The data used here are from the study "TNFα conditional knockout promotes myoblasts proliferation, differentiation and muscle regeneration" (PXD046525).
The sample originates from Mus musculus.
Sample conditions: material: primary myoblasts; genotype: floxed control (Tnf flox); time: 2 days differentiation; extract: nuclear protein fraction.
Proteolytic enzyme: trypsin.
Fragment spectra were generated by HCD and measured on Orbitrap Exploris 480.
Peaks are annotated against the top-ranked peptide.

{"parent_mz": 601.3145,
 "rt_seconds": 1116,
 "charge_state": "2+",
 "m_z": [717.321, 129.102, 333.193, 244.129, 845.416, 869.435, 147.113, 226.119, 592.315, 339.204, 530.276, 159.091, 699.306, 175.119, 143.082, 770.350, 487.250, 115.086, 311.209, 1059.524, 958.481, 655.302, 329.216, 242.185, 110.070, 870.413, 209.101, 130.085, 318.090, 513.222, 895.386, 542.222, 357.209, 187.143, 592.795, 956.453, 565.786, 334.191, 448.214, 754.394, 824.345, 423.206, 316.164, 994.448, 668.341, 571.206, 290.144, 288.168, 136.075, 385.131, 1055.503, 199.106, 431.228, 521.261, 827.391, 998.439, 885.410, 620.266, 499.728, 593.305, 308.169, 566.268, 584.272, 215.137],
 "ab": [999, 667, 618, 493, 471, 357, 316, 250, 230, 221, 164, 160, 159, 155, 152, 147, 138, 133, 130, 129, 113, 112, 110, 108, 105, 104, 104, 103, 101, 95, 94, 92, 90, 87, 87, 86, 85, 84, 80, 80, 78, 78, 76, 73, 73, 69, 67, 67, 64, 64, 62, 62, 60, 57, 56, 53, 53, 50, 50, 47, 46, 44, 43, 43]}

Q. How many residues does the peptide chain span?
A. 11 residues.

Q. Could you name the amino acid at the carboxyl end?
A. Residue: lysine (K).

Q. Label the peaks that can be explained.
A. 147.113: y1, 333.193: y2, 448.214: y3, 620.266: y5, 717.321: y6, 845.416: y7, 423.206: y7 2+, 958.481: y8, 530.276: y9 2+, 565.786: y10 2+, 143.082: b2, 244.129: b3, 357.209: b4, 869.435: b9, 1055.503: b10, 129.102: y1-H2O, 130.085: y1-NH3, 316.164: y2-NH3, 699.306: y6-H2O, 827.391: y7-H2O, 521.261: y9-H2O 2+, 226.119: b3-H2O, 339.204: b4-H2O, 115.086: a2, 329.216: a4, 592.315: parent-H2O 2+, 592.795: parent-NH3 2+, 187.143: int TI-CO, 215.137: int TI, 242.185: int IK, 159.091: Imm-W

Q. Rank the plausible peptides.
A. AATIKPGDDWK (very strong, 99%)

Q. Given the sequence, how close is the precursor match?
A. Calculated m/z 601.3142 implies an error of +0.5 ppm.